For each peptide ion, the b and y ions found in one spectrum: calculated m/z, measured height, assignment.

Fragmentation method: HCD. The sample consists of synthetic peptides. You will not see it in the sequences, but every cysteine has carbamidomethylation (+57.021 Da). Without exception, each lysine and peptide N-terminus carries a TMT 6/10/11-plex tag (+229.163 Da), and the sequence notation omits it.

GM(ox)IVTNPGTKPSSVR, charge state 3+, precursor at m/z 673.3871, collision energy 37
175.119|62 [y1]
274.187|6 [y2]
287.192|15 [b1]
361.219|6 [y3]
434.227|15 [b2]
448.251|2 [y4]
451.785|13 [y6(2+)]
502.309|8 [y7(2+)]
530.819|3 [y8(2+)]
545.304|51 [y5]
547.311|21 [b3]
579.346|100 [y9(2+)]
636.367|52 [y10(2+)]
646.380|80 [b4]
686.891|22 [y11(2+)]
736.425|17 [y12(2+)]
737.429|15 [b10(2+)]
747.427|8 [b5]
792.967|18 [y13(2+)]
829.471|2 [b12(2+)]
861.470|12 [b6]
866.485|2 [y14(2+)]
872.987|4 [b13(2+)]
902.562|8 [y6]
922.521|6 [b14(2+)]
1003.610|10 [y7]
1060.631|11 [y8]
1116.592|1 [b9]
1157.684|39 [y9]
1271.727|10 [y10]
1372.775|12 [y11]
1471.843|4 [y12]

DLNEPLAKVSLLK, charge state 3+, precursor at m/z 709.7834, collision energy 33
345.197|81 [b1]
376.276|73 [y1]
458.281|27 [b2]
489.360|39 [y2]
572.324|34 [b3]
573.405|20 [y6(2+)]
602.444|18 [y3]
608.923|22 [y7(2+)]
665.465|4 [y8(2+)]
670.403|70 [b8(2+)]
689.476|64 [y4]
701.367|79 [b4]
713.992|100 [y9(2+)]
719.937|41 [b9(2+)]
763.453|23 [b10(2+)]
778.513|11 [y10(2+)]
788.544|26 [y5]
798.419|4 [b5]
819.995|17 [b11(2+)]
835.534|15 [y11(2+)]
876.537|16 [b12(2+)]
892.076|18 [y12(2+)]
911.504|10 [b6]
982.541|10 [b7]
1145.802|5 [y6]
1216.839|3 [y7]
1426.976|3 [y9]

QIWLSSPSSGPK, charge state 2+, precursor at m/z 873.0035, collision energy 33
358.229|84 [b1]
376.276|28 [y1]
471.313|69 [b2]
473.328|31 [y2]
530.350|31 [y3]
617.382|16 [y4]
657.392|49 [b3]
704.414|6 [y5]
770.476|47 [b4]
801.467|100 [y6]
857.508|35 [b5]
888.499|36 [y7]
944.540|28 [b6]
975.531|59 [y8]
1088.615|34 [y9]
1274.694|41 [y10]
1387.778|20 [y11]

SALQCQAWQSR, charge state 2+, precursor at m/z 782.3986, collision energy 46
175.119|65 [y1]
262.151|16 [y2]
317.202|76 [b1]
388.239|100 [b2]
390.210|11 [y3]
501.323|80 [b3]
576.289|8 [y4]
629.382|70 [b4]
647.326|9 [y5]
775.385|4 [y6]
789.413|22 [b5]
917.471|20 [b6]
935.415|6 [y7]
988.508|9 [b7]
1063.474|5 [y8]
1176.558|3 [y9]
1247.595|3 [y10]

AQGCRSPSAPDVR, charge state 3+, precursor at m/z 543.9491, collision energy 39
175.119|13 [y1]
274.187|100 [y2]
301.207|3 [b1]
401.713|7 [b5(2+)]
429.266|2 [b2]
445.229|3 [b6(2+)]
486.287|3 [b3]
537.272|3 [b8(2+)]
572.790|6 [b9(2+)]
644.336|1 [y6]
646.318|1 [b4]
678.830|49 [b11(2+)]
741.389|3 [y7]
828.421|1 [y8]

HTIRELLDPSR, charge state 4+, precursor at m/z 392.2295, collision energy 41
175.119|51 [y1]
180.106|15 [y3(2+)]
184.118|10 [b1(2+)]
234.642|3 [b2(2+)]
246.492|4 [b4(3+)]
262.151|43 [y2]
289.506|10 [b5(3+)]
359.204|100 [y3]
367.229|19 [b1]
369.235|51 [b4(2+)]
433.756|61 [b5(2+)]
468.277|13 [b2]
474.231|4 [y4]
490.298|15 [b6(2+)]
546.840|2 [b7(2+)]
581.361|8 [b3]
604.353|2 [b8(2+)]
866.505|2 [b5]
979.589|1 [b6]

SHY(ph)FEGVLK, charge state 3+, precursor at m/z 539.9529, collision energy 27
227.634|2 [b2(2+)]
245.184|3 [y2(2+)]
294.718|1 [y3(2+)]
349.149|24 [b3(2+)]
376.276|50 [y1]
422.683|31 [b4(2+)]
454.261|9 [b2]
487.205|73 [b5(2+)]
489.360|92 [y2]
515.715|100 [b6(2+)]
565.250|50 [b7(2+)]
588.428|12 [y3]
621.792|8 [b8(2+)]
645.450|43 [y4]
697.291|5 [b3]
774.492|11 [y5]
844.359|2 [b4]
921.561|3 [y6]
973.402|3 [b5]
1030.423|4 [b6]
1129.492|2 [b7]